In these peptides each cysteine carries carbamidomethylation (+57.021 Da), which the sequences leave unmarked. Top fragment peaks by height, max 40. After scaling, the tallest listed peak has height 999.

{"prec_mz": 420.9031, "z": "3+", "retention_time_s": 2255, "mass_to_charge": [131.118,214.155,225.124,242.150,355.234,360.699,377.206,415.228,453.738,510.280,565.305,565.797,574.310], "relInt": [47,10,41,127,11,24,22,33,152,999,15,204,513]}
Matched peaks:
| m/z | ion |
|---|---|
| 214.155 | a2 |
| 225.124 | b2-NH3 |
| 242.150 | b2 |
| 355.234 | b3 |
| 360.699 | y5 2+ |
| 415.228 | prec-NH3 3+ |
| 453.738 | y6 2+ |
| 510.280 | y7 2+ |
| 565.797 | y8-NH3 2+ |
| 574.310 | y8 2+ |
Putative peptide: IQLWFQNRR
Assignment confidence: 99%
Modified residues: none; Chemical formula: C58H89N19O13; Monoisotopic mass: 1259.6887 Da; Error: -1.0 ppm; Cleavages seen: 4 of 8; Measured neutral mass: 1259.687 Da; Order not shown by the fragments: F5-R9

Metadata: The data were collected using HCD fragmentation. Origin: chemical peptide synthesis.